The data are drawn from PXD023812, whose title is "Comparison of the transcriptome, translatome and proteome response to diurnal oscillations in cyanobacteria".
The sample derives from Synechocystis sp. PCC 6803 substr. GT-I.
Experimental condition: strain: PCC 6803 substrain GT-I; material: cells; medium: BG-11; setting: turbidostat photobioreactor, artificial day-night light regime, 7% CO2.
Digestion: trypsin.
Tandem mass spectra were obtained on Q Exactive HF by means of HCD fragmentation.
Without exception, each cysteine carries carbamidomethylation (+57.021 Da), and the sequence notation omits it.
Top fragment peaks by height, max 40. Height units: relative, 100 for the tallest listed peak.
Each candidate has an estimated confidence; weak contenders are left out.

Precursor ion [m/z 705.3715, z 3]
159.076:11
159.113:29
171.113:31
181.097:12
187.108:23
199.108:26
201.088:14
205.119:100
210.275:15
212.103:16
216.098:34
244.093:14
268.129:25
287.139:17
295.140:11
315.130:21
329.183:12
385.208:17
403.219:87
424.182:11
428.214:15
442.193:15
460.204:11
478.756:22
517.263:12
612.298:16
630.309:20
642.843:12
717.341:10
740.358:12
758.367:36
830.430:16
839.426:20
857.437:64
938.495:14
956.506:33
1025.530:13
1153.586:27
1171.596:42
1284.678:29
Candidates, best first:
- ASN(deam)SVGLGAVVSQLLAENPTSV, 95%
Mods: deamidation on N3
Molecular formula: C90H152N24O34
Share of listed intensity explained: 85%
Cleavages seen: 12 of 21
Taxon: Synechocystis sp.
Neutral mass: 2113.093 Da
Assigned peaks: b2+ 159.076, internal GL 171.113, internal PT-H2O 181.097, y2-H2O+ 187.108, internal PT 199.108, internal AE 201.088, y2+ 205.119, internal NP 212.103, internal SQ 216.098, internal EN 244.093, internal AEN 315.130, internal SQL 329.183, y4-H2O+ 385.208, y4+ 403.219, internal LAEN 428.214, b5-H2O+ 442.193, b5+ 460.204, y5+ 517.263, b7-H2O+ 612.298, b7+ 630.309, y7+ 717.341, b9-H2O+ 740.358, b9+ 758.367, y8+ 830.430, b10-H2O+ 839.426, b10+ 857.437, b11-H2O+ 938.495, b11+ 956.506, b12-H2O+ 1025.530, b13-H2O+ 1153.586, b13+ 1171.596, b14+ 1284.678